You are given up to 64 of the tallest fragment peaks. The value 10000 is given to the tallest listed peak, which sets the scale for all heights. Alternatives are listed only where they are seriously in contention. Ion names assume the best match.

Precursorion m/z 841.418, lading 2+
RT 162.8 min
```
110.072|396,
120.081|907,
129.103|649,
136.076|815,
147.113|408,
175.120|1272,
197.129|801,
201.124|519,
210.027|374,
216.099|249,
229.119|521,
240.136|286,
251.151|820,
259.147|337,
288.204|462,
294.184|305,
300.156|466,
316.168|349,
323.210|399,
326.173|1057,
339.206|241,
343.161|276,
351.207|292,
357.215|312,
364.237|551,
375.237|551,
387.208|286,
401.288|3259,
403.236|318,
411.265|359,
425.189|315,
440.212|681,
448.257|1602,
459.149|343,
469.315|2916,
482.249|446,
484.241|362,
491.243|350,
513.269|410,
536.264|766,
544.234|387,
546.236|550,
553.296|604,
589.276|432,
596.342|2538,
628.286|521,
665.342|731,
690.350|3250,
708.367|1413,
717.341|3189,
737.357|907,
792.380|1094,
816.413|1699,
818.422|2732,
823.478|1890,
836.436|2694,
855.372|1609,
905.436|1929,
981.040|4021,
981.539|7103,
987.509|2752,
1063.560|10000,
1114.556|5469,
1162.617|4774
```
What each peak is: Imm-F at 120.081, y1 at 175.120, y2 at 288.204, internal-EVN at 343.161, y3 at 375.237, y6-18 at 690.350, y6 at 708.367, y7-18 at 818.422, y7 at 836.436, y9 at 1063.560, y10 at 1162.617
Peptide: FADGEVNIQFADSLR (prob. 0.99)
Modified residues: none
Formula: C74H112N20O25
Cleavages seen: 7 of 14
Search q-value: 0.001
Organism: Toxoplasma gondii
Neutral mass: 1680.821 Da
Order not shown by the fragments: F1-E5, N7-I8, F10-D12

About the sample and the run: Organisms in this study: Homo sapiens and Toxoplasma gondii RH. Sample conditions: strain: RH AP2XII-1 mAID / AP2XI-2 mAID; material: infected human foreskin fibroblast cells; genotype: AP2XII-1 and AP2XI-2 conditional double knockdown (auxin-inducible degron); treatment: indole-3-acetic acid (AP2 depletion); time: 48 h; medium: DMEM with 10% fetal bovine serum. Digestion of the proteins employed trypsin. For these measurements the instrument was Q Exactive HF.